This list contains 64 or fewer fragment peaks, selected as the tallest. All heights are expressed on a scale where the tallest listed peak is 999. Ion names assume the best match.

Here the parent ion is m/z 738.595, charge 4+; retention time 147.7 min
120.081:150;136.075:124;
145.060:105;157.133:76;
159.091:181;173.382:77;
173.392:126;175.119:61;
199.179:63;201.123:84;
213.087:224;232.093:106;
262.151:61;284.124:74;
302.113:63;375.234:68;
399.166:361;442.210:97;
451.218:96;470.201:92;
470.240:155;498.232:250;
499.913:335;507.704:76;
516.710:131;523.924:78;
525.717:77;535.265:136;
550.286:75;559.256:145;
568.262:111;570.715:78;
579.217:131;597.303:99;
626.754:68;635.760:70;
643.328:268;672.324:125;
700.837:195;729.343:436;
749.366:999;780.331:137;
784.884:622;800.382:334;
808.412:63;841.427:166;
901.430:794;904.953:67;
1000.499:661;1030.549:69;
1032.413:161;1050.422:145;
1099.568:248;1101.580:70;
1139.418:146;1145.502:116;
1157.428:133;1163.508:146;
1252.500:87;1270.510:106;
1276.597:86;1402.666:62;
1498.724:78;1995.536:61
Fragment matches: 175.12 is y1 +R, 262.15 is y2 +S, 375.23 is y3 +I, 535.27 is y4 +C(+57.02), 672.32 is y5 +H, 729.34 is y6 +G, 800.38 is y7 +A, 901.43 is y8 +T, 451.22 is y8^2, 1000.50 is y9 +V, 1099.57 is y10 +V, 550.29 is y10^2, 643.33 is y11^2 +W, 700.84 is y12^2 +D, 749.37 is y13^2 +P, 499.91 is y13^3, 784.88 is y14^2 +A, 841.43 is y15^2 +I, 145.06 is b2 +SG, 232.09 is b3 +S, 1157.43 is b11, 579.22 is b11^2, 1270.51 is b12 +L, 635.76 is b12^2, 442.21 is y8-H2O^2, 1139.42 is b11-H2O, 1252.50 is b12-H2O, 626.75 is b12-H2O^2, 201.12 is int SL, 213.09 is int PD, 284.12 is int APD, 302.11 is int DW, 399.17 is int PDW, 470.20 is int APDW, 498.23 is int PDWV, 597.30 is int PDWVV, 120.08 is imm. F, 136.08 is imm. Y, 159.09 is imm. W
Sequence: SGSFYH(+15.99)TC(+57.02)GGSLIAPDWVVTAGHC(+57.02)ISR, probability 50%

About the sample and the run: Conditions of this sample: organism: human gut microbiota; material: fecal microbes (stool). The digest was prepared with trypsin. Setup: Orbitrap Fusion, HCD.